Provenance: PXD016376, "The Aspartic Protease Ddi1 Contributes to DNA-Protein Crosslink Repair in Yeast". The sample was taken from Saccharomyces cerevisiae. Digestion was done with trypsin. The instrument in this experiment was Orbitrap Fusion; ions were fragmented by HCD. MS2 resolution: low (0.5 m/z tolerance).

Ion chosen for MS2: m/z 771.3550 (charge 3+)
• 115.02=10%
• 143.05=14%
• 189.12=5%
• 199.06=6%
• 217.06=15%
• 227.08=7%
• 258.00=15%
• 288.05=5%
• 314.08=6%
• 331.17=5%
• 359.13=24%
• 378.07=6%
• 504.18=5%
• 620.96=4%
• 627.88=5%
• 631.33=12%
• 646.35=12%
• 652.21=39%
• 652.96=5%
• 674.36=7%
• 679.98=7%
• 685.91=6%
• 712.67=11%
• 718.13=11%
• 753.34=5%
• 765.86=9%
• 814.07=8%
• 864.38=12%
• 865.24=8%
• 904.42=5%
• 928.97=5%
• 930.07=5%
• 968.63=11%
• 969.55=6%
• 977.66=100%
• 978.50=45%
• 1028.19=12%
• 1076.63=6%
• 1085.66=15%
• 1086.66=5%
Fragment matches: a2 = 115.02; b2 = 143.05; b3 = 258.00; a4 = 331.17; b4 = 359.13; y10^2 = 627.88; y5 = 631.33; y17^3 = 652.21; y18^3 = 685.91; y12^2 = 712.67; y19-H2O^3 = 718.13; y14^2 = 814.07; y15^2 = 864.38; y16^2 = 928.97; y17-H2O^2 = 968.63; y17^2 = 977.66; y18^2 = 1028.19; y19-H2O^2 = 1076.63; y19^2 = 1085.66
Best candidate: AADTPETSDAVHTEQKPEEEK
Assignment confidence: strong, 90%
Elemental formula: C95H150N26O41 | Calculated monoisotopic mass: 2311.0452 Da | Error: -0.9 ppm | Explained intensity: 64% | Bond coverage: 9 of 20 | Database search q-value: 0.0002 | From protein: RNA polymerase II-associated protein 1 (PAF1, P38351) | Protein positions: 419-439 | Species: Saccharomyces cerevisiae | Neutral mass: 2311.043 Da